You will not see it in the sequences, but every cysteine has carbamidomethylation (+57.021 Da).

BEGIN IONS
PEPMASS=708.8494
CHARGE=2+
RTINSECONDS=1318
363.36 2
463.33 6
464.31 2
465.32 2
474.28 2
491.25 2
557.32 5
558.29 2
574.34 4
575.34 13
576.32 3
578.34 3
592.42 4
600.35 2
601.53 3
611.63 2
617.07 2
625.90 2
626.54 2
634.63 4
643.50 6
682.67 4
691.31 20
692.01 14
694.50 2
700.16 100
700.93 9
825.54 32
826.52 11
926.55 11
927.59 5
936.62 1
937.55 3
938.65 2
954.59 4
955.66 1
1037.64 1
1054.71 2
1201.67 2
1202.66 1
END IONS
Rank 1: QSFQTPQHPSFL
Certainty: 0.99
Other possibilities: none
Formula: C65H93N17O19
Calculated mass: 1415.6834 Da
Matched intensity: 71%
Backbone bonds with an ion: 7 of 11
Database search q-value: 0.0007
From protein: Galectin-3-binding protein (LGALS3BP, Q08380)
Location: 459-470
Organism: Homo sapiens
Order not fixed by the main ion series: Q1-S2, P6-Q7, P9-F11
Peak identities:
600.35 y5
825.54 y7
926.55 y8
1201.67 y10
601.53 y10(2+)
363.36 b3
592.42 b5
954.59 b8
643.50 b11(2+)
474.28 b4-NH3
574.34 b5-H2O
575.34 b5-NH3
937.55 b8-NH3
700.16 parent-H2O(2+)
576.32 b5-NH3+i
826.52 y7+i
927.59 y8+i
938.65 b8-NH3+i
955.66 b8+i
1202.66 y10+i

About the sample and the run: The sample comes from Homo sapiens. Sample details: strain: Expi293F; material: purified protein from PI-PLC-released cell supernatant; genotype: transient expression of HA-NTNG2; extract: HA affinity purification, in-gel chymotrypsin digest. The protein sample was treated with chymotrypsin for digestion. Instrument of acquisition: LTQ Orbitrap Velos. Fragment m/z values are accurate only to about 0.5.